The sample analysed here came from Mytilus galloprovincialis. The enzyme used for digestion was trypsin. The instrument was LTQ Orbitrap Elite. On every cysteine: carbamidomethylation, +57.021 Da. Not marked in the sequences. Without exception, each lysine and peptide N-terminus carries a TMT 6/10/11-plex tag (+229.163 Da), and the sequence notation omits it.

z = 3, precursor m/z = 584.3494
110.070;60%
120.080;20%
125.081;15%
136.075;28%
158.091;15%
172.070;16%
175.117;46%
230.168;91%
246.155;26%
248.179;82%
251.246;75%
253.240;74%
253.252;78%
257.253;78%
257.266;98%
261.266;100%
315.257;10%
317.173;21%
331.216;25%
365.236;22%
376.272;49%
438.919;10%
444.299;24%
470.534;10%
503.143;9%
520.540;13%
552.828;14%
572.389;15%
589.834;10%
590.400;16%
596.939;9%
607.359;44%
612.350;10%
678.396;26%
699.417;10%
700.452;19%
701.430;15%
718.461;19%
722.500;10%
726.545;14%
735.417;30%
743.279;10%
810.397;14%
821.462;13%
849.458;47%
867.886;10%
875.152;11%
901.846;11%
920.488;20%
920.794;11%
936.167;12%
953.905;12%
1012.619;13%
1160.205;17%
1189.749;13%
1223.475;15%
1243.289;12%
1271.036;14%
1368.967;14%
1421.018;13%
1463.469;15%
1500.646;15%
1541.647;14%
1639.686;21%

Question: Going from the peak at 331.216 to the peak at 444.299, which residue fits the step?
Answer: Subtraction gives 113.083, which matches the residue mass of leucine or isoleucine (L/I) (113.084).

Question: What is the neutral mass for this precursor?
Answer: It comes to 1750.026 Da, via (m/z − 1.00728) × 3.

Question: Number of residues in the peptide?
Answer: The peptide is 12 residues long.

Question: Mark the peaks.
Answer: Imm-Y at 136.075; whole tag at 230.168; b_1 at 331.216; y_1 at 376.272; b_2 at 444.299; y_3-H2O at 572.389; y_3 at 590.400; b_3 at 607.359; b_4 at 678.396; y_4-H2O at 700.452; y_4-NH3 at 701.430; y_4 at 718.461; b_5 at 735.417; a_6 at 821.462; b_6 at 849.458; b_7 at 920.488

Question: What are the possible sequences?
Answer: TIYAGNAIQTLK - 0.99

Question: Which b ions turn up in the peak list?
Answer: b1, b2, b3, b4, b5, b6 and b7.

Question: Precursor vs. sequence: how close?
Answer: By calculation the m/z is 584.3538, which means an error of -7.5 ppm.

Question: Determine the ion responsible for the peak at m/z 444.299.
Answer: The signal at m/z 444.299 corresponds to b_2, namely the first 2 residues (TI), charge 1+.

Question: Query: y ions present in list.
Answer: y1, y3 and y4.